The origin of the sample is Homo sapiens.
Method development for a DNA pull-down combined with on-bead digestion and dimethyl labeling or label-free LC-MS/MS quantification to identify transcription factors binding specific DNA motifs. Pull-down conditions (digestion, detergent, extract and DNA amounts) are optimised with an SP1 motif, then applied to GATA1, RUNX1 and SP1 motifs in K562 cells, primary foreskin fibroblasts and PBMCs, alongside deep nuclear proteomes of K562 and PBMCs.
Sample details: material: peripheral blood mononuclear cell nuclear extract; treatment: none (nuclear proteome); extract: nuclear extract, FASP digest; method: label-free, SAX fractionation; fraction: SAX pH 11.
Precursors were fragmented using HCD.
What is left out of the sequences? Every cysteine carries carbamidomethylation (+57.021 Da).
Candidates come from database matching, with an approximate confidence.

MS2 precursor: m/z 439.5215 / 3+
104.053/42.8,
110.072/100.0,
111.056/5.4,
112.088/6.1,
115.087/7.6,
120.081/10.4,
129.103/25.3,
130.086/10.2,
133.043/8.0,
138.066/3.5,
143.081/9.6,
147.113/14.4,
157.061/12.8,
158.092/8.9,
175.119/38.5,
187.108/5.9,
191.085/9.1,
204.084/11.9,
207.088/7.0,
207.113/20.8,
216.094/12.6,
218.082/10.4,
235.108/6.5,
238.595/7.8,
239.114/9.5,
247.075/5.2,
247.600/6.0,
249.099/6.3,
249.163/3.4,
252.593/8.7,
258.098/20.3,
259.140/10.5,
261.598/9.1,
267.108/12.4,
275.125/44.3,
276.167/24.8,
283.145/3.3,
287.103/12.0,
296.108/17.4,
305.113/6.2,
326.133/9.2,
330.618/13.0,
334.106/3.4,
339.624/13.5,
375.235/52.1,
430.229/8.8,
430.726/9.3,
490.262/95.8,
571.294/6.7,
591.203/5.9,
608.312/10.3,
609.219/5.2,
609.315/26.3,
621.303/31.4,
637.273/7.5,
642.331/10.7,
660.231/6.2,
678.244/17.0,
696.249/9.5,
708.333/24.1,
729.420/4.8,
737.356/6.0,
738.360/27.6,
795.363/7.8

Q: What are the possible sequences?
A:
* HHCSSSMDVTR | 99%

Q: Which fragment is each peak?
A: 104.053 -> imm(M), 110.072 -> imm(H), 112.088 -> imm(R-NH3), 133.043 -> imm(C(cam)), 138.066 -> b2^2, 158.092 -> y1-NH3, 175.119 -> y1, 218.082 -> b3^2, 247.075 -> internal-MD, 252.593 -> b4-H2O^2, 259.140 -> y2-NH3, 261.598 -> b4^2, 275.125 -> b2, 276.167 -> y2, 296.108 -> b5-H2O^2, 305.113 -> b5^2, 334.106 -> internal-SMD, 339.624 -> b6-H2O^2, 375.235 -> y3, 490.262 -> y4, 591.203 -> b5-H2O, 609.219 -> b5, 621.303 -> y5, 678.244 -> b6-H2O, 696.249 -> b6, 708.333 -> y6, 795.363 -> y7